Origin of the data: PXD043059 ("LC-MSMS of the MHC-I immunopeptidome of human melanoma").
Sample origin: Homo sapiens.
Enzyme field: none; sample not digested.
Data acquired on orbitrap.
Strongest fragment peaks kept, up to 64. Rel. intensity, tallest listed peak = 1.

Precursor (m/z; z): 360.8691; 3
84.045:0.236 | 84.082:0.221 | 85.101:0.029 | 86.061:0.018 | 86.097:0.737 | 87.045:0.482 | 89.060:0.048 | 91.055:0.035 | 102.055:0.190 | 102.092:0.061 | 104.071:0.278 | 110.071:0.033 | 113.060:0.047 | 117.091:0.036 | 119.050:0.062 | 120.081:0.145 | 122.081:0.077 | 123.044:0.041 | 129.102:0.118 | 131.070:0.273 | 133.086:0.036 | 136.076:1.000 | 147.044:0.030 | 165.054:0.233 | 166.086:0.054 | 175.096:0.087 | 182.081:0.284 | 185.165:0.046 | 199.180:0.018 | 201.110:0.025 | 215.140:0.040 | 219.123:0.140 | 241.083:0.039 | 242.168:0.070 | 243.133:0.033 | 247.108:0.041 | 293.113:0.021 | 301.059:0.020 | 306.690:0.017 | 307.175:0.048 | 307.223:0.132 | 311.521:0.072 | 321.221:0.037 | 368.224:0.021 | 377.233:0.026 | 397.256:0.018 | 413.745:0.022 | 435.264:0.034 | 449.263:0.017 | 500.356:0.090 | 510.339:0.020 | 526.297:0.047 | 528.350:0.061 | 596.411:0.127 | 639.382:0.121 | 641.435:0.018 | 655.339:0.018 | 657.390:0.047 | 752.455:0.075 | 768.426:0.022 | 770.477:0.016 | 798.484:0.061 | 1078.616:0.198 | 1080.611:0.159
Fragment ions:
136.08,imm(Y)
86.10,imm(L/I)
182.08,y1+
84.05,imm(E-H2O)
84.08,imm(K-NH3)
102.06,imm(E)
500.36,a5+
528.35,b5+
321.22,b6++
377.23,b7-NH3++
293.11,y2-H2O+
510.34,b5-H2O+
397.26,b4-H2O+
641.44,b6+
770.48,b7+
Putative peptide: KSKAIIEEY
Posterior probability: 0.99
Modified residues: none
Chemical formula: C49H81N11O16
Calculated mass: 1079.5863 Da
Precursor mass error: -0.7 ppm
Matched intensity: 43%
Bond coverage: 4 of 8
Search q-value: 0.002
Species: Homo sapiens
Residues whose order the peaks leave open: K1-I5